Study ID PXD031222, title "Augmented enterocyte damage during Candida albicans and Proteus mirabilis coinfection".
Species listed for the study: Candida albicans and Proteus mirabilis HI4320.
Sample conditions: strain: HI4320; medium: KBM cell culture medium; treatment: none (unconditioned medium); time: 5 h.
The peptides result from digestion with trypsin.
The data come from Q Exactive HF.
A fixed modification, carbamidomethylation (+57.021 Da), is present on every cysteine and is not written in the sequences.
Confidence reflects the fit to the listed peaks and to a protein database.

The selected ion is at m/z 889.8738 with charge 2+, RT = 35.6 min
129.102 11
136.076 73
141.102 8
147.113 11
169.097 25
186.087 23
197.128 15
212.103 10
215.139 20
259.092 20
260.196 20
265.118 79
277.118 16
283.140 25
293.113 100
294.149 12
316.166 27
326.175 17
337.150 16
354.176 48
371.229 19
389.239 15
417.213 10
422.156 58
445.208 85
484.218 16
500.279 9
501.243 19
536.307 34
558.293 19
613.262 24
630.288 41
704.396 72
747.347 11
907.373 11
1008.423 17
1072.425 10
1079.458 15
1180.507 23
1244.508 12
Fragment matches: 147.113 (y1 +K), 294.149 (y2 +M[+15.9949]), 1072.425 (y9), 1244.508 (y11 +TA), 293.113 (b2 +YE), 422.156 (b3 +E), 129.102 (y1-H2O), 747.347 (y7-CH4SO), 907.373 (y8-CH4SO), 1008.423 (y9-CH4SO), 1079.458 (y10-CH4SO), 1180.507 (y11-CH4SO), 265.118 (a2), 136.076 (imm. Y)
Proposed peptide: YEEITATCSCGNVM[+15.9949]K
Confidence in the match: fairly high
Runners-up: nothing close
PTMs: oxidation on M14
From protein: Large ribosomal subunit protein bL31 (rpmE, B4F176)
Position in protein: 9-23
Observed mass: 1777.733 Da
Order taken from the database: Y1-E2, T5-A6, T7-V13